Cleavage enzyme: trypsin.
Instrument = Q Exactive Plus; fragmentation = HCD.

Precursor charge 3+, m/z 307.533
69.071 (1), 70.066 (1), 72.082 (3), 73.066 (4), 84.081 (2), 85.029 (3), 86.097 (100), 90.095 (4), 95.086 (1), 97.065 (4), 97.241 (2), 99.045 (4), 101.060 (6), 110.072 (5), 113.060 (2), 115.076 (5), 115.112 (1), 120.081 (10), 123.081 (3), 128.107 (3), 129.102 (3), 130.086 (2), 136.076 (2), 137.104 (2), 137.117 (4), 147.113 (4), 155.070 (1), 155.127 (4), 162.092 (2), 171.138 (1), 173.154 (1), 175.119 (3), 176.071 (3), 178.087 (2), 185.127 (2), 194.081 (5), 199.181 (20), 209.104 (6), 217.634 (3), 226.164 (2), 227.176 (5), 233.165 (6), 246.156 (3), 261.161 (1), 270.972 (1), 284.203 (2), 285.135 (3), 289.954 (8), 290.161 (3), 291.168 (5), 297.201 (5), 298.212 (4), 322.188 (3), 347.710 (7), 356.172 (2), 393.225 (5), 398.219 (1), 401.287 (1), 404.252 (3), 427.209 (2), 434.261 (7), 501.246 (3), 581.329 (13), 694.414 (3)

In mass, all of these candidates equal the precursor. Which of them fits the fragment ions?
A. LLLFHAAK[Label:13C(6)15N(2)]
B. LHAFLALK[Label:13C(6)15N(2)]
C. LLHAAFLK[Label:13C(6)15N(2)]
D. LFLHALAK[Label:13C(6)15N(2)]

(A)
b and y ions with a match: 11 for A, 3 for B, 5 for C and 4 for D.

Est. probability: 99%
Ion assignments: 86.097 -> imm L/I, 110.072 -> imm H, 120.081 -> imm F, 137.117 -> y1-H2O, 155.127 -> y1, 199.181 -> a2, 209.104 -> internal HA, 217.634 -> y4^2, 226.164 -> y2, 227.176 -> b2, 233.165 -> internal LF-CO, 261.161 -> internal LF, 285.135 -> internal FH, 291.168 -> y5^2, 297.201 -> y3, 347.710 -> y6^2, 356.172 -> internal FHA, 398.219 -> internal LFH, 404.252 -> y7^2, 427.209 -> internal FHAA, 434.261 -> y4, 581.329 -> y5, 694.414 -> y6